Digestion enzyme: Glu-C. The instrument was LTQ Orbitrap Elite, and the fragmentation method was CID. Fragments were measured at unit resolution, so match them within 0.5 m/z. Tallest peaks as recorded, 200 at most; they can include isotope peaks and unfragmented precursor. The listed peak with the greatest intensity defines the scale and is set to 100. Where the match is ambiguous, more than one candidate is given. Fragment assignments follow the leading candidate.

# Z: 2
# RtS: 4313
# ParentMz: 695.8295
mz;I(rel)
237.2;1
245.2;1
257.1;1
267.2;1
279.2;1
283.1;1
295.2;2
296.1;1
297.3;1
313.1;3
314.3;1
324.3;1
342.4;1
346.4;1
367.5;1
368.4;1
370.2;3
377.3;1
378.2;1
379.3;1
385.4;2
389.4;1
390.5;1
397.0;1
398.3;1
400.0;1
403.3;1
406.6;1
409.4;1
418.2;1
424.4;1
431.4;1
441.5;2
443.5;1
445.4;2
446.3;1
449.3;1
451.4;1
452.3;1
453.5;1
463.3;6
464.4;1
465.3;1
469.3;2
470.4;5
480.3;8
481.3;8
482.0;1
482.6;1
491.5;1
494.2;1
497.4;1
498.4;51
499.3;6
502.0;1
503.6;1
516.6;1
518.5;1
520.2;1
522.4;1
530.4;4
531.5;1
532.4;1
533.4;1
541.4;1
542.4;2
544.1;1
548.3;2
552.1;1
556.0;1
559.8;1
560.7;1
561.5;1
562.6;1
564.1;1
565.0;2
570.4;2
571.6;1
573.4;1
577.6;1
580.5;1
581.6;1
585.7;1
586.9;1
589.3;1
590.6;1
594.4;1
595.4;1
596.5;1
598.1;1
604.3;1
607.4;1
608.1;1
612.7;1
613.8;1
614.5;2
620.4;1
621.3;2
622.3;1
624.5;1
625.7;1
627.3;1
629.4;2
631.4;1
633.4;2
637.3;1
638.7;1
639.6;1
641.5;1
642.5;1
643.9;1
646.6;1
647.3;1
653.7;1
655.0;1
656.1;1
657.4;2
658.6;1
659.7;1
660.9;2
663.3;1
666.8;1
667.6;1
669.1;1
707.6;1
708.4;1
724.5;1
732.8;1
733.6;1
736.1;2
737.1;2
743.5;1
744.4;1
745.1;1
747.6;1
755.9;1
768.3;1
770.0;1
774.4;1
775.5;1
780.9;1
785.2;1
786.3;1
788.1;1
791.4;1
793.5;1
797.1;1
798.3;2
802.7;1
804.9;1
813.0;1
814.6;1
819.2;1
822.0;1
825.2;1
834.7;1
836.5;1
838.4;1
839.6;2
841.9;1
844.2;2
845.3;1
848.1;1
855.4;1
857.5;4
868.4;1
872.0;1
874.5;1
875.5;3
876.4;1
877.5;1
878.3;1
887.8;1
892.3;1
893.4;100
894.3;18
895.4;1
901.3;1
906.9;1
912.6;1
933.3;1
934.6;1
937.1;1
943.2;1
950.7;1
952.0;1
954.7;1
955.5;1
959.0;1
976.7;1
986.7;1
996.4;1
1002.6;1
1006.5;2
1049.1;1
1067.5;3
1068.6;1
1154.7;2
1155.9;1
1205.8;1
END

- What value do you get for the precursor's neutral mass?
  By the relation M = (m/z − 1.00728) × 2, M is 1389.644 Da.

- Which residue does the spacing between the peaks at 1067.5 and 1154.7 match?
  The spacing of 87.2 matches serine (S), whose residue mass is 87.0.

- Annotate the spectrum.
  893.4 (y(8)), 1006.5 (y(9) +I), 385.4 (b(4)), 498.4 (b(5) +I), 839.6 (b(8) +PED), 1067.5 (b(10) +DL), 1154.7 (b(11) +S), 621.3 (b(12)^2 +S), 875.5 (y(8)-H2O), 480.3 (b(5)-H2O), 481.3 (b(5)-NH3), 470.4 (a(5)), 499.3 (b(5) iso1), 876.4 (y(8)-H2O iso1), 894.3 (y(8) iso1), 1068.6 (b(10) iso1), 1155.9 (b(11) iso1)

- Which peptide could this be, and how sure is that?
  GKQAIPEDDLSSM (confident)